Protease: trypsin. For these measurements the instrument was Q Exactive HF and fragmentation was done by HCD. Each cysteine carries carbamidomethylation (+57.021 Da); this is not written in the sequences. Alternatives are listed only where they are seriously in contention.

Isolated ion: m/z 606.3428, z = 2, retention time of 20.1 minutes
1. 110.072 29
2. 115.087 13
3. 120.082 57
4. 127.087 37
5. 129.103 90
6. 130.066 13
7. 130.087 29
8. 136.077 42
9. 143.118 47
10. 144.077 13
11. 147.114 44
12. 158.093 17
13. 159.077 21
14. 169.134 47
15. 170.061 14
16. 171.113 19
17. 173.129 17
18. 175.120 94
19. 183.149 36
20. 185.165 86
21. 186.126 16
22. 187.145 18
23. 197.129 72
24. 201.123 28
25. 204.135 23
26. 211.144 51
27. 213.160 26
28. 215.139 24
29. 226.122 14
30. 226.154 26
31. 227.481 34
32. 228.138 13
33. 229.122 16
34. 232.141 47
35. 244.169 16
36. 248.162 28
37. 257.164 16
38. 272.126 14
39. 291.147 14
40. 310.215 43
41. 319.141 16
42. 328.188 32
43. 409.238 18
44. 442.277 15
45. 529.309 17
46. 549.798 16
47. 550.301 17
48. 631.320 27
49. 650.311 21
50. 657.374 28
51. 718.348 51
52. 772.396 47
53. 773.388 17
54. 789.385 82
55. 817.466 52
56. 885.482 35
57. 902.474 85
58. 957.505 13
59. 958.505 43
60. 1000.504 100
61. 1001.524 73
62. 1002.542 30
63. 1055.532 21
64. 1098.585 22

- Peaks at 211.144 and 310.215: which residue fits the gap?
  The two peaks differ by 99.071; this matches valine (V), residue mass 99.068.

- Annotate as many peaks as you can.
  m/z 175.120: y(1) +R
m/z 232.141: y(2) +G
m/z 631.320: y(7)
m/z 718.348: y(8) +S
m/z 789.385: y(9) +A
m/z 902.474: y(10) +I
m/z 1001.524: y(11) +V
m/z 1098.585: y(12) +P
m/z 549.798: y(12)++
m/z 211.144: b(2) +IP
m/z 310.215: b(3) +V
m/z 158.093: y(1)-NH3
m/z 183.149: a(2)
m/z 550.301: y(12)++ iso1

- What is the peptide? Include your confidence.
  1. IPVIASGGIGDGR (99%)